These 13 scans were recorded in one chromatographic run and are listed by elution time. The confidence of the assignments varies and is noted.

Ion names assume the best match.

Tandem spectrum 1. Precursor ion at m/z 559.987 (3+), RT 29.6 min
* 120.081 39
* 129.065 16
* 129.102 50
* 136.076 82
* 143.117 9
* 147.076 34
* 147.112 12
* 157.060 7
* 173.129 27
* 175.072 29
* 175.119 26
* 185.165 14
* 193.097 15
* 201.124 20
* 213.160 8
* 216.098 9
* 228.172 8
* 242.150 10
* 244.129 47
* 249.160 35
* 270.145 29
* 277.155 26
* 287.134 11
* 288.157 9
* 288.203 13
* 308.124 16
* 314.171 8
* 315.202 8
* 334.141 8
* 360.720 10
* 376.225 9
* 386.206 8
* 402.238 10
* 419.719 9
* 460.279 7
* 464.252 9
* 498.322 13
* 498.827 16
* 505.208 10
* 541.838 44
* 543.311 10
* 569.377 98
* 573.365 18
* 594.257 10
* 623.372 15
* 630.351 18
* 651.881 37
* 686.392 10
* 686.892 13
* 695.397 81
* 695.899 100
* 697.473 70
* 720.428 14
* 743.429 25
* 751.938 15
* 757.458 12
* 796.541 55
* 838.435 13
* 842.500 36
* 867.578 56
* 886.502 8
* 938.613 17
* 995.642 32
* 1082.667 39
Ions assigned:
175.119: y1 +R
288.203: y2 +L
569.377: y5 +PIA
697.473: y6 +K
796.541: y7 +V
867.578: y8 +A
938.613: y9 +A
995.642: y10 +G
498.322: y10++
1082.667: y11 +S
541.838: y11++
623.372: y12++ +Y
651.881: y13++ +G
695.397: y14++ +S
751.938: y15++ +I
175.072: b2 +SS
288.157: b3 +I
686.392: y14-H2O++
743.429: y15-NH3++
157.060: b2-H2O
270.145: b3-H2O
147.076: a2
129.065: int. GA
173.129: int. SI-CO
201.124: int. SI
216.098: int. SGA
228.172: int. VK
242.150: int. AAV
287.134: int. SGAA
308.124: int. SGY
136.076: imm Y
498.827: y10++ isotope
686.892: y14-H2O++ isotope
695.899: y14++ isotope
Sequence: SSISGYSGAAVKPIALR via the M+1 peak, probability 99%
PTMs: none; From protein: Dihydroorotate dehydrogenase B (NAD(+)), catalytic subunit (ANACAC_02954, B0MHJ2); Organism: Anaerostipes caccae; Residues whose order the peaks leave open: P13-A15

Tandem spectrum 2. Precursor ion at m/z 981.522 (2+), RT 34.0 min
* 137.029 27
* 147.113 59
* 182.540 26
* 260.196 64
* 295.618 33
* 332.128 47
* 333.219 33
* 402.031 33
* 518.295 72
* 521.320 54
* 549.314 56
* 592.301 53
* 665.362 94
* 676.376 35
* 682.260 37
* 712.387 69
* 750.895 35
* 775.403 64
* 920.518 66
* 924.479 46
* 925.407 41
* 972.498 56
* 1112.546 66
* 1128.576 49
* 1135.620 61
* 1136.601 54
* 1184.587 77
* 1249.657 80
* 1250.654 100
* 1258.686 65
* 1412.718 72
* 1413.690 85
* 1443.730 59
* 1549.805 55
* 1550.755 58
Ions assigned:
147.113: y1 +K
333.219: y3 +SV
518.295: y5 +GQ
665.362: y6 +F
920.518: y9 +AAL
1135.620: y11 +SQ
1249.657: y12 +N
1412.718: y13 +Y
1549.805: y14 +H
775.403: y14++
924.479: y17++ +GIQ
549.314: b5
712.387: b6 +Y
1112.546: b10
592.301: b11++ +A
1443.730: b13 +LF
750.895: b14++ +G
521.320: a5
972.498: precursor-NH3++
1250.654: y12 isotope
Sequence: IGIQHYNSQAALFGQSVK via the M+1 peak, probability 99%
PTMs: none; From protein: Glycerol-3-phosphate dehydrogenase (ANACAC_02734, B0MGL6); Organism: Anaerostipes caccae; Residues whose order the peaks leave open: G2-Q4, S8-Q9, S16-V17

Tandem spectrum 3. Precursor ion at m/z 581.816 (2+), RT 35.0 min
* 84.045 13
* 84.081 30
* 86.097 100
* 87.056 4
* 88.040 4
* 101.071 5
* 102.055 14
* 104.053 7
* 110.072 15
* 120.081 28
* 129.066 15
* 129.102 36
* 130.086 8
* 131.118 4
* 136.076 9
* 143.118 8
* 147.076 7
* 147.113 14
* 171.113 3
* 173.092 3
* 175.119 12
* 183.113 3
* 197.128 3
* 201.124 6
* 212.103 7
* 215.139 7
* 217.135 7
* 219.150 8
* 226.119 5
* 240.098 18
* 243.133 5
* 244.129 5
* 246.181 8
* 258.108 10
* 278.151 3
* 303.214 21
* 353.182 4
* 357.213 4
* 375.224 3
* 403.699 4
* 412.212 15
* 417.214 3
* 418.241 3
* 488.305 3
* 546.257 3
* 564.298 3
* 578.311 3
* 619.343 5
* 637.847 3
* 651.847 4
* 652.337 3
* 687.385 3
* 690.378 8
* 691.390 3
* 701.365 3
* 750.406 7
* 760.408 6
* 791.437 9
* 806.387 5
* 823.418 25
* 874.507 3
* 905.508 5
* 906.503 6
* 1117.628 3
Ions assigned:
147.113: y1 +K
246.181: y2 +V
375.224: y3 +E
488.305: y4 +I
619.343: y5 +M
690.378: y6 +A
791.437: y7 +T
258.108: b2 +EQ
129.102: y1-H2O
130.086: y1-NH3
357.213: y3-H2O
240.098: b2-H2O
353.182: b3-H2O
102.055: a1
417.214: int. LTAM
84.045: imm E-H2O
84.081: imm K-NH3
86.097: imm L/I
101.071: imm Q
104.053: imm M
Sequence: EQLTAMIEVK via the M+1 peak, probability 99%
PTMs: none; From protein: Transcriptional regulator, AsnC family (ANACAC_02011, B0MEL6); Organism: Anaerostipes caccae; Residues whose order the peaks leave open: E1-Q2

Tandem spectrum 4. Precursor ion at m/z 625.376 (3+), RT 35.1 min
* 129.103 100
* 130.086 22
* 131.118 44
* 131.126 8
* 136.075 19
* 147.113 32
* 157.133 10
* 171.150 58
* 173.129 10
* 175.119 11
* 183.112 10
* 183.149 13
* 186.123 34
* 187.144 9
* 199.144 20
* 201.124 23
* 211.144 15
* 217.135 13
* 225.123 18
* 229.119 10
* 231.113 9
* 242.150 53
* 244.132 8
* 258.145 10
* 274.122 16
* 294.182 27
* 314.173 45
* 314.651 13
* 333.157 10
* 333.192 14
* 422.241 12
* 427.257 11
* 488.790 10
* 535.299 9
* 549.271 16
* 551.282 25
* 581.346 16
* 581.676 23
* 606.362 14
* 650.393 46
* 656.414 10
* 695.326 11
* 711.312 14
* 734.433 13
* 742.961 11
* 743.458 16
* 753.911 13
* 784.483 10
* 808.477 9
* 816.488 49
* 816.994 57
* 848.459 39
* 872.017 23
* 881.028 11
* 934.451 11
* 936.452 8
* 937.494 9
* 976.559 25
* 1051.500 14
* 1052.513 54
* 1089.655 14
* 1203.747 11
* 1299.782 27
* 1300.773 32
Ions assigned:
147.113: y1 +K
294.182: y2 +F
422.241: y3 +Q
606.362: y5 +AL
734.433: y6 +Q
848.459: y7 +N
976.559: y8 +K
488.790: y8++
1089.655: y9 +I
1299.782: y11 +PI
650.393: y11++
742.961: y13++ +GK
816.488: y14++ +F
242.150: b2 +IQ
784.483: b7
129.103: y1-H2O
130.086: y1-NH3
225.123: b2-NH3
333.157: int. QFG
333.192: int. FGK
743.458: y13++ isotope
816.994: y14++ isotope
Sequence: IQFGKPIIKNQALQFK via the M+1 peak, probability 99%
PTMs: none; From protein: Acyl-CoA dehydrogenase, C-terminal domain protein (ANACAC_01346, B0MCQ4); Organism: Anaerostipes caccae; Residues whose order the peaks leave open: I1-Q2, G4-K5, P6-I7, A12-L13

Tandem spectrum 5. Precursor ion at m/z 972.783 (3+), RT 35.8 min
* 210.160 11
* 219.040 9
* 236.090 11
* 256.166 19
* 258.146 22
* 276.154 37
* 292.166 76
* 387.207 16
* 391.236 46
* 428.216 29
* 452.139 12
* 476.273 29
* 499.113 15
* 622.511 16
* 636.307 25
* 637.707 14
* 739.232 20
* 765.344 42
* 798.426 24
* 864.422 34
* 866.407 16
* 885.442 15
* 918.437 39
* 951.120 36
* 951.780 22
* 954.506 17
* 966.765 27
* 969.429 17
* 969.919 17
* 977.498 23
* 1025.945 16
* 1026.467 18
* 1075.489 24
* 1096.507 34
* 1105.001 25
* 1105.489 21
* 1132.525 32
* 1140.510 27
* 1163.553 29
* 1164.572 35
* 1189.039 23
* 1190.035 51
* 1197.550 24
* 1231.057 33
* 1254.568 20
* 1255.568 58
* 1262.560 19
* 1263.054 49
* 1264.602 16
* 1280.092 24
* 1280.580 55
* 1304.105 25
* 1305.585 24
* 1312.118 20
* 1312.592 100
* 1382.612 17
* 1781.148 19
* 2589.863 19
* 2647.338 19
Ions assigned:
276.154: y2 +EK
476.273: y4 +SI
636.307: y5 +C[Carbamidomethyl]
765.344: y6 +E
864.422: y7 +V
977.498: y8 +I
1163.553: y10 +GE
1096.507: y18++
1263.054: y21++ +M[Oxidation]N[Deamidated]A
1312.592: y22++ +V
292.166: b2 +YK
391.236: b3 +V
969.919: b16++
1026.467: b17++ +I
1140.510: b19++ +VE
258.146: y2-H2O
1231.057: y21-CH4SO++
1280.580: y22-CH4SO++
966.765: precursor-NH3+++
428.216: int. QGEI
Sequence: YKVM[Oxidation]N[Deamidated]APERMEEEQGEIVEC[Carbamidomethyl]SIEK via the M+1 peak, probability 60%; or YKVM[Oxidation]NAPERMEEEQGEIVEC[Carbamidomethyl]SIEK via the M+2 peak, probability 25%
From protein: Electron transfer flavoprotein FAD-binding domain protein (etfA, B0MCR0); Organism: Anaerostipes caccae

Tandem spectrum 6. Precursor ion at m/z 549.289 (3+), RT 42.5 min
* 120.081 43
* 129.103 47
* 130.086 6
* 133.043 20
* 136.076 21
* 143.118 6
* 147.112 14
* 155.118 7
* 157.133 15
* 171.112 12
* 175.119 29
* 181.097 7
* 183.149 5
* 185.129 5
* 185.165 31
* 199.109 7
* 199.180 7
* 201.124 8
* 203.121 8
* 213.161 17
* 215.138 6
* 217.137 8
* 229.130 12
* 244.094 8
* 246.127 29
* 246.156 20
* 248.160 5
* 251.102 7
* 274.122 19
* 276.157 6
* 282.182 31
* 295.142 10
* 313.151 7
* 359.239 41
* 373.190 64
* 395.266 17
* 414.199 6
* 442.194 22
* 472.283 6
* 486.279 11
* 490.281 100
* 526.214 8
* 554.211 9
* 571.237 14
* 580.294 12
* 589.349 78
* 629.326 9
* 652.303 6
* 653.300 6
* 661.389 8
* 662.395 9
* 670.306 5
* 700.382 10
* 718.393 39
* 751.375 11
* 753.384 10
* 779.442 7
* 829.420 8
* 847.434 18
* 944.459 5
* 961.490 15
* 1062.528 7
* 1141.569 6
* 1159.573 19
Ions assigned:
175.119: y1 +R
246.156: y2 +A
359.239: y3 +I
490.281: y4 +M
589.349: y5 +V
718.393: y6 +E
847.434: y7 +E
1062.528: y9 +TN
1159.573: y10 +P
580.294: y10++
213.161: b2 +VL
373.190: b3 +C[Carbamidomethyl]
486.279: b4 +I
229.130: y2-NH3
700.382: y6-H2O
829.420: y7-H2O
944.459: y8-NH3
1141.569: y10-H2O
185.165: a2
157.133: int. IA-CO
171.112: int. PT-CO
181.097: int. PT-H2O
185.129: int. IA
199.109: int. PT
244.094: int. NE
246.127: int. LC[Carbamidomethyl]-CO
274.122: int. LC[Carbamidomethyl]
295.142: int. PTN-H2O
313.151: int. PTN
442.194: int. PTNE
571.237: int. PTNEE
670.306: int. PTNEEV
133.043: imm C(cam)
Sequence: VLC[Carbamidomethyl]IPTNEEVMIAR via the M+1 peak, probability 99%
PTMs: carbamidomethylation on C3; From protein: Acetate kinase (ackA, B0M9X0); Organism: Anaerostipes caccae; Residues whose order the peaks leave open: V1-L2, T6-N7

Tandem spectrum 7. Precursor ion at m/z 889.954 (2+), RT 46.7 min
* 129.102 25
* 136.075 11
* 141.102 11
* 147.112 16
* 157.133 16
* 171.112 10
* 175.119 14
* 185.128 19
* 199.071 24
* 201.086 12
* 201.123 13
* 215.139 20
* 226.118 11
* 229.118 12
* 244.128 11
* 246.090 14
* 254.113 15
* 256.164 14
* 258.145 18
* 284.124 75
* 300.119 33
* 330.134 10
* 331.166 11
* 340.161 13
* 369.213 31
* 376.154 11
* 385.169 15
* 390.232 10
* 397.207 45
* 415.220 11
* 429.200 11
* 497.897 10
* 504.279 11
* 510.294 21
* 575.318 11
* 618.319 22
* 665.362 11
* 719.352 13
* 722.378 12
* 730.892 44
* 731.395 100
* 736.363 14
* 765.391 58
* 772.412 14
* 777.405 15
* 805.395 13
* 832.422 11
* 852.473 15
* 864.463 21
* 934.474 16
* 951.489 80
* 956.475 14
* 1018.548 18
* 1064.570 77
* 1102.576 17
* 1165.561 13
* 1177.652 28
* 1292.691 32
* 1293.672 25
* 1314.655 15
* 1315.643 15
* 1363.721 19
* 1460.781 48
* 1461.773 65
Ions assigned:
147.112: y1 +K
390.232: y3 +KD
504.279: y4 +N
618.319: y5 +N
765.391: y6 +F
864.463: y7 +V
951.489: y8 +S
1064.570: y9 +I
1177.652: y10 +I
1292.691: y11 +D
1363.721: y12 +A
1460.781: y13 +P
730.892: y13++
129.102: y1-H2O
244.128: y2-H2O
934.474: y8-NH3
722.378: y13-NH3++
772.412: y14-H2O++
199.071: b2-H2O
300.119: b3-H2O
284.124: int. PAD
385.169: int. TPAD
397.207: int. PADI
510.294: int. PADII
731.395: y13++ isotope
1461.773: y13 isotope
Sequence: DTTPADIISVFNNKDK via the M+1 peak, probability 99%
PTMs: none; From protein: Pyruvate:ferredoxin oxidoreductase (nifJ, B0MBA7); Organism: Anaerostipes caccae; Residues whose order the peaks leave open: D1-T3, K14-D15

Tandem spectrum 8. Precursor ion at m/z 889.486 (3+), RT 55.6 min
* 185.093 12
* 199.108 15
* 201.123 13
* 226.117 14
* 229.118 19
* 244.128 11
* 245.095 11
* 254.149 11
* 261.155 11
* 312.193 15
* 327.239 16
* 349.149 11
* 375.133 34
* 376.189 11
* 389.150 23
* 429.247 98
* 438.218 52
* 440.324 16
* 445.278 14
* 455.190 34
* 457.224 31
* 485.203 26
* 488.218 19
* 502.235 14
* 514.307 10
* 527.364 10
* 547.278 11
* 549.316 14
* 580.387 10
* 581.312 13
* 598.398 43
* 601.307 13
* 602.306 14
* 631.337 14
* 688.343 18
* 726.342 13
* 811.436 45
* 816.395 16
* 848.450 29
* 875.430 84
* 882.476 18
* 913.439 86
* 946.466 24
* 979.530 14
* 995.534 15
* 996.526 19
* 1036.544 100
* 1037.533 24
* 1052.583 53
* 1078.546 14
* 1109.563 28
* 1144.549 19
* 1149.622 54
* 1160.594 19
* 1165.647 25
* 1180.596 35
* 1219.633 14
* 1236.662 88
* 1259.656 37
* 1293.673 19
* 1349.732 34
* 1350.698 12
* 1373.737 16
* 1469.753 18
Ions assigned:
547.278: y4
848.450: y7 +TVT
995.534: y8 +F
1109.563: y9 +N
1180.596: y10 +A
1293.673: y11 +L
229.118: b2 +VE
376.189: b3 +F
1160.594: b10
1259.656: b11 +V
201.123: a2
Sequence: VEFLQSNKVDVILANFTVTDERK via the M+1 peak, probability 90%
PTMs: none; From protein: ABC transporter, substrate-binding protein, family 3 (ANACAC_02902, B0MHE0); Organism: Anaerostipes caccae; Residues whose order the peaks leave open: V1-E2, L4-D10, T17-T19, D20-K23

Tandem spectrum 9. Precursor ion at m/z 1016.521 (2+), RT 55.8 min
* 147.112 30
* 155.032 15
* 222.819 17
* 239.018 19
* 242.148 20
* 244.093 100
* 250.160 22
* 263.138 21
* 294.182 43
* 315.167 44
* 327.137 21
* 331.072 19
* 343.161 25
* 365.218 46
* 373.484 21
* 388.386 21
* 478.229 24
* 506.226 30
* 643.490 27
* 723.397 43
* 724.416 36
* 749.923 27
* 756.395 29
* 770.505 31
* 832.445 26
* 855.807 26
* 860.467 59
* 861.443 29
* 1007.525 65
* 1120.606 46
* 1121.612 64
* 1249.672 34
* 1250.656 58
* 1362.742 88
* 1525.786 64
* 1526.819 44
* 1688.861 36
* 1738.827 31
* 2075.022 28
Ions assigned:
147.112: y1 +K
294.182: y2 +F
365.218: y3 +A
723.397: y7
860.467: y8 +H
1007.525: y9 +F
1120.606: y10 +L
1249.672: y11 +E
1362.742: y12 +L
1525.786: y13 +Y
1688.861: y14 +Y
244.093: b3 +AGD
343.161: b4 +V
506.226: b5 +Y
315.167: a4
478.229: a5
263.138: int. VY
1121.612: y10 isotope
Sequence: AGDVYYLELFHGSTIAFK via the M+1 peak, probability 99%
PTMs: none; From protein: Threonine synthase (thrC, B0MBY8); Organism: Anaerostipes caccae; Residues whose order the peaks leave open: A1-D3, G12-I15

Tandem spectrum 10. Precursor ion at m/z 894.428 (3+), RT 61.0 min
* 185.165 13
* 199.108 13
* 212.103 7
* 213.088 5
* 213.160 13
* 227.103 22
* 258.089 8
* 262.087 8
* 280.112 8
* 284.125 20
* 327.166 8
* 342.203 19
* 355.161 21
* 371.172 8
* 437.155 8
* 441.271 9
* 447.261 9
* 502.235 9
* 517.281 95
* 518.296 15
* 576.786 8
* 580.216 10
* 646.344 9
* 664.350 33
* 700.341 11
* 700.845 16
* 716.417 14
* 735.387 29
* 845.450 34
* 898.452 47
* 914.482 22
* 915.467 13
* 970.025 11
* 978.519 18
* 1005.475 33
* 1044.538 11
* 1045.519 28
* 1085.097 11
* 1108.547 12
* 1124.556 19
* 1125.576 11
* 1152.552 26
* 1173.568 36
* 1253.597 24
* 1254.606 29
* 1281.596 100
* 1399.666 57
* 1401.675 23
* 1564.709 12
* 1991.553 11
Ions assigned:
517.281: y4
664.350: y5 +F
735.387: y6 +A
898.452: y7 +Y
1045.519: y8 +F
1173.568: y10 +GA
1399.666: y12 +PE
700.341: y12++
716.417: b6
845.450: b7 +E
1005.475: b8 +C[Carbamidomethyl]
1152.552: b9 +F
576.786: b9++
1281.596: b10 +E
1564.709: b13 +PEG
1124.556: a9
1253.597: a10
199.108: int. EP-CO
227.103: int. EP
258.089: int. PC[Carbamidomethyl]
284.125: int. PEG
355.161: int. PEGA
700.845: y12++ isotope
1254.606: a10 isotope
Sequence: FRELGLEC[Carbamidomethyl]FEPEGAFYAFPC[Carbamidomethyl]IK via the M+1 peak, probability 99%
PTMs: carbamidomethylation on C8 and carbamidomethylation on C20; From protein: Aminotransferase (ANACAC_02010, B0MEL5); Organism: Anaerostipes caccae; Residues whose order the peaks leave open: F1-L6, P11-E12, P19-K22

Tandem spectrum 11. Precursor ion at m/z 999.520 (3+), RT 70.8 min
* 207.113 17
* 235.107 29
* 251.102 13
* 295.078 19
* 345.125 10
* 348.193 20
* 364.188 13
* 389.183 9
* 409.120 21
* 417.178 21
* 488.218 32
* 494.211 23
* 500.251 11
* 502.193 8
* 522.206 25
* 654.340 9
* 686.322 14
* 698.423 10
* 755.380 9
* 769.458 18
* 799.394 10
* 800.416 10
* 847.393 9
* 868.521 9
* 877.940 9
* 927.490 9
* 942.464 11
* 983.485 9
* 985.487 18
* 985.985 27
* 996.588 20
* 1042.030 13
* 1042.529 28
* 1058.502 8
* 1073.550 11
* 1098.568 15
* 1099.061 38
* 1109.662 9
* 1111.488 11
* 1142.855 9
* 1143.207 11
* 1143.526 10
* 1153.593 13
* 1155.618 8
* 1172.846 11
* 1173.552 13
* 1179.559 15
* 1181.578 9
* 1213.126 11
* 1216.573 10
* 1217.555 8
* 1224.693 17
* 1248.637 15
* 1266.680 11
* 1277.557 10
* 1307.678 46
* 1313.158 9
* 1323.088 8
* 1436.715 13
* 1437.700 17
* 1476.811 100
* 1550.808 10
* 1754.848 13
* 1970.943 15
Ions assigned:
1073.550: y10
1307.678: y12 +PH
654.340: y12++
1436.715: y13 +E
985.487: y18++
1042.030: y19++ +I
1098.568: y20++ +L
500.251: b4
686.322: b6 +AD
799.394: b7 +L
985.985: y18++ isotope
1042.529: y19++ isotope
1099.061: y20++ isotope
Sequence: IAWEADLLISEGFIEPHFFAGFSGGRK via the M+2 peak, probability 90%
PTMs: none; From protein: Uncharacterized protein (ANACAC_01344, B0MCQ2); Organism: Anaerostipes caccae; Residues whose order the peaks leave open: I1-E4, A5-D6, S10-I14, P16-H17, F18-K27

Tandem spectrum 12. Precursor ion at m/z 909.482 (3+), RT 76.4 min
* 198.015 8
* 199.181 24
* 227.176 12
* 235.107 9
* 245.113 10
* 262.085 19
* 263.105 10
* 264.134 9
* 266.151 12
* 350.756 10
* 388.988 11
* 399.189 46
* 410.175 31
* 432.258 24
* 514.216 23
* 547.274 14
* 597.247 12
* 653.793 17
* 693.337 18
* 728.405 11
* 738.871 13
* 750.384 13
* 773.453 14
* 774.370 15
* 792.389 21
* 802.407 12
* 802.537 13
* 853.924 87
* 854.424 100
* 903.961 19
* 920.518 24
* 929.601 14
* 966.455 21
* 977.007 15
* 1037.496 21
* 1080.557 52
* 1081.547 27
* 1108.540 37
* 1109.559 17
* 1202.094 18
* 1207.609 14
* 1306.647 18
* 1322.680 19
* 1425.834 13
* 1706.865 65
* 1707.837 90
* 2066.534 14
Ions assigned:
432.258: y3 +KER
547.274: y4 +D
773.453: y6 +LI
920.518: y7 +F
1080.557: y8 +C[Carbamidomethyl]
1322.680: y10 +EI
1706.865: y14
853.924: y14++
977.007: y16++ +FV
227.176: b2 +LL
199.181: a2
399.189: int. PSVD
410.175: int. DFF
514.216: int. PSAEE
854.424: y14++ isotope
Sequence: LLPSVDFFVPSAEEIC[Carbamidomethyl]FLIDKER via the M+2 peak, probability 90%
PTMs: carbamidomethylation on C16; From protein: Kinase, PfkB family (ANACAC_03118, B0MI06); Organism: Anaerostipes caccae; Residues whose order the peaks leave open: P3-F7, F8-V9, P10-E13, E14-I15, K21-R23

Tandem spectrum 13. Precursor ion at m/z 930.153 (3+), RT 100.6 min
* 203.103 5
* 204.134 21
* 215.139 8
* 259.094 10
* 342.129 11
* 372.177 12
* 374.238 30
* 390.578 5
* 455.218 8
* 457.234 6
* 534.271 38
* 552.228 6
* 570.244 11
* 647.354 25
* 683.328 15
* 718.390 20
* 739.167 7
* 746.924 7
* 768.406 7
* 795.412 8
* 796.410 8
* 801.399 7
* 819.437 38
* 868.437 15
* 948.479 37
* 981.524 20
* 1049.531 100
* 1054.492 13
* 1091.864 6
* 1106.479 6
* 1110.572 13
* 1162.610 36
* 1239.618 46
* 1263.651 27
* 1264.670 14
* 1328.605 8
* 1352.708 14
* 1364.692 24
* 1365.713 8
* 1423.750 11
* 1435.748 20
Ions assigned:
204.134: y2 +GK
374.238: y4 +GL
534.271: y5 +C[Carbamidomethyl]
647.354: y6 +L
718.390: y7 +A
819.437: y8 +T
948.479: y9 +E
1049.531: y10 +T
1162.610: y11 +I
1263.651: y12 +T
1364.692: y13 +T
1435.748: y14 +A
1365.713: y25++
868.437: b8
981.524: b9 +L
1110.572: b10 +E
1239.618: b11 +E
1352.708: b12 +L
1423.750: b13 +A
203.103: int. TT
215.139: int. TI
259.094: int. EE
342.129: int. PED
372.177: int. LEE
570.244: int. PEDLD
683.328: int. PEDLDL
Sequence: GKPEDLDLLEELATTITETALC[Carbamidomethyl]GLGK via the M+1 peak, probability 99%
PTMs: carbamidomethylation on C22; From protein: 4Fe-4S binding domain protein (ANACAC_01602, B0MDF9); Organism: Anaerostipes caccae; Residues whose order the peaks leave open: K2-L8, G23-L24, G25-K26

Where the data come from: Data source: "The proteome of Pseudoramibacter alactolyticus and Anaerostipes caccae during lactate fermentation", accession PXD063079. Species listed for the study: Anaerostipes caccae and Pseudoramibacter alactolyticus. Sample details: material: cells; time: mid-exponential phase. Proteolytic enzyme: trypsin. Peptides were fragmented with HCD and the spectra were recorded on Q Exactive.